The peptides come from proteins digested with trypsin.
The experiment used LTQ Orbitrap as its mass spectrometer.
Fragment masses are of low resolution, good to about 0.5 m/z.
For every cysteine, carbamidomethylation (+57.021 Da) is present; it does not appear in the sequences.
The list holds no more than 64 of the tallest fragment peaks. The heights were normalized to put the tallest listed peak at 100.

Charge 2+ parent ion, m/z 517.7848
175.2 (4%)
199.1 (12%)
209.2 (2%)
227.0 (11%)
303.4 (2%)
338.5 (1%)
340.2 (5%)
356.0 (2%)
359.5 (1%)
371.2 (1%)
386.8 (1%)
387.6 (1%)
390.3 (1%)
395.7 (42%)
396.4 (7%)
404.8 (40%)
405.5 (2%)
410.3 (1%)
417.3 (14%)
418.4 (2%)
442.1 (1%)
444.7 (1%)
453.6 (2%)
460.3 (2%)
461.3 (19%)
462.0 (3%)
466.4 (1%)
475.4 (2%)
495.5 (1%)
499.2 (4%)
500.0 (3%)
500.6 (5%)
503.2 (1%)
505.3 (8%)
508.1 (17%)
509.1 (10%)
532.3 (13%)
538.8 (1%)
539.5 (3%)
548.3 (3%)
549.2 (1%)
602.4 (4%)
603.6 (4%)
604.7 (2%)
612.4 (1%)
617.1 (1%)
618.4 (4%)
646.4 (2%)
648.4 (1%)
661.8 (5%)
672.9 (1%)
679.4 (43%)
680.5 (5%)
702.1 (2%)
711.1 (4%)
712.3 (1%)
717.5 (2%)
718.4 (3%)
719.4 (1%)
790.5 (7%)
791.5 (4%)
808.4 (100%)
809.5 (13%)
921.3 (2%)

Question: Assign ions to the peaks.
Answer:
- y1, 175.2
- y3, 417.3
- y4, 532.3
- y5, 679.4
- y5++, 340.2
- y6, 808.4
- y6++, 404.8
- y7++, 461.3
- b5, 618.4
- y6-H2O, 790.5
- y6-H2O++, 395.7
- a2, 199.1
- a4, 475.4
- y3 13C, 418.4
- y5 13C, 680.5
- y6 13C, 809.5

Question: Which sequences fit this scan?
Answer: LIEFDNKR (confidence 99%)

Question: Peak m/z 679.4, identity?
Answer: The ion observed at m/z 679.4 is y5. It represents the last 5 residues (FDNKR), charge 1+.

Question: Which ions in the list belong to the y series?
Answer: y1, y3, y4, y5, y6 and y7.

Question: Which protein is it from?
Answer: HECT-type E3 ubiquitin transferase (OsJ_35924, B9GCX0), residues 3442 to 3449; number of other genes with the same peptide: 2.